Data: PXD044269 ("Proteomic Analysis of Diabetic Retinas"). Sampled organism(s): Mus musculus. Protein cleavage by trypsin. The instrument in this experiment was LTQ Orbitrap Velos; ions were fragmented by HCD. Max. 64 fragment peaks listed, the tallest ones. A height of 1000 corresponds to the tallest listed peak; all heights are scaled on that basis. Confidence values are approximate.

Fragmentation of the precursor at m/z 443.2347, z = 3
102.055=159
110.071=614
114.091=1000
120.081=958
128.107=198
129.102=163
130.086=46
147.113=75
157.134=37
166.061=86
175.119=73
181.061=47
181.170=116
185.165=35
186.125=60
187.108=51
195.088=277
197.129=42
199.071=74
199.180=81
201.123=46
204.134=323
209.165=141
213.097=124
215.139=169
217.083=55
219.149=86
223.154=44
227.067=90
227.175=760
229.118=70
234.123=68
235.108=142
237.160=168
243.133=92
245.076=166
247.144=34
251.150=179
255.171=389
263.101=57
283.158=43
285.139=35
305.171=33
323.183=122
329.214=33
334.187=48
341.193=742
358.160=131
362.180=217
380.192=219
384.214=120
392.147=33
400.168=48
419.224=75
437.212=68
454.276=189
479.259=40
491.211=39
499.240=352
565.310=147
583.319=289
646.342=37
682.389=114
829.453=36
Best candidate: (+42.01)-VLEDFVEIHGK
Assignment confidence: highly likely, 90%
Modified residues: acetylation on the N-terminus; Chemical formula: C61H94N14O19; Precursor mass error: +0.2 ppm; Backbone bonds with an ion: 9 of 10; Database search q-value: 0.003; Protein match: Alpha-crystallin A chain (Cryaa, P24622); Residues: 112-122; Protein's organism: Mus musculus; Observed mass: 1326.682 Da
What each peak is: 102.055 immonium E; 110.071 immonium H; 114.091 a(1); 120.081 immonium F; 129.102 y(1)-H2O; 130.086 y(1)-NH3; 147.113 y(1); 186.125 y(2)-H2O; 187.108 y(2)-NH3; 195.088 int. HG; 201.123 int. VE-CO; 204.134 y(2); 215.139 int. LE-CO; 217.083 int. ED-CO; 219.149 int. FV-CO; 223.154 int. IH-CO; 227.067 int. ED-H2O; 227.175 a(2); 229.118 int. VE; 235.108 int. DF-CO; 237.160 b(2)-H2O; 243.133 int. LE; 245.076 int. ED; 247.144 int. FV; 251.150 int. IH; 255.171 b(2); 263.101 int. DF; 283.158 y(5)-H2O^2; 323.183 y(3)-H2O; 341.193 y(3); 358.160 int. LED; 362.180 int. EIH-H2O; 380.192 int. EIH; 384.214 b(3); 392.147 int. EDF; 437.212 int. EIHG; 454.276 y(4); 479.259 int. VEIH; 491.211 int. EDFV; 499.240 b(4); 565.310 y(5)-H2O; 583.319 y(5); 682.389 y(6); 829.453 y(7)